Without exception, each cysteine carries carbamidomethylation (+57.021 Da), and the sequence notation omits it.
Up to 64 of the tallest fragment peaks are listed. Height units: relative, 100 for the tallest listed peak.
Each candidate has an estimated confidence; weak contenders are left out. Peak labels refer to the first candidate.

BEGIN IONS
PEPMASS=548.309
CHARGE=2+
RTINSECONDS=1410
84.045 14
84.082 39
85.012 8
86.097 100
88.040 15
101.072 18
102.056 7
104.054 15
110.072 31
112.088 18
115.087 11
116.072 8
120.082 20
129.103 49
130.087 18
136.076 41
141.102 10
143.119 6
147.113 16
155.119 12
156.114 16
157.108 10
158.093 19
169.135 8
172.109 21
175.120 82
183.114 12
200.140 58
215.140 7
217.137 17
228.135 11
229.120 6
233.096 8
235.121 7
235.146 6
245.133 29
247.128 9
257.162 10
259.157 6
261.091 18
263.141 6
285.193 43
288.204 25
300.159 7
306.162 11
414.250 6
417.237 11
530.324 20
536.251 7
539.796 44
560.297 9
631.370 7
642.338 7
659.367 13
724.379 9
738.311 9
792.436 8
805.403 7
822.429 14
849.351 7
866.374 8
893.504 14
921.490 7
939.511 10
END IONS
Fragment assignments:
175.120 y1
792.436 y6
939.511 y7
560.297 b4
659.367 b5
822.429 b6
921.490 b7
157.108 y1-H2O
158.093 y1-NH3
257.162 y2-NH3
642.338 b5-NH3
805.403 b6-NH3
631.370 a5
893.504 a7
539.796 prec-NH3^2+
84.045 Imm-Q-NH3
101.072 Imm-Q
112.088 Imm-R-NH3
120.082 Imm-F
136.076 Imm-Y
ID: RFQQVYVR, firm
Modified residues: none | Calculated monoisotopic mass: 1094.5985 Da | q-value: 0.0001 | From protein: Chaperone protein ClpB (clpB, Q1PWY3) | Protein positions: 335-342 | Taxon: Kuenenia stuttgartiensis

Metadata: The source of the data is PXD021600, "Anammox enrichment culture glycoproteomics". Species in the dataset: Candidatus Kuenenia stuttgartensis and Candidatus Brocadia sapporoensis. Recorded for this sample: material: enrichment culture biomass. The enzyme used for digestion was trypsin. Measured on Q Exactive (HCD).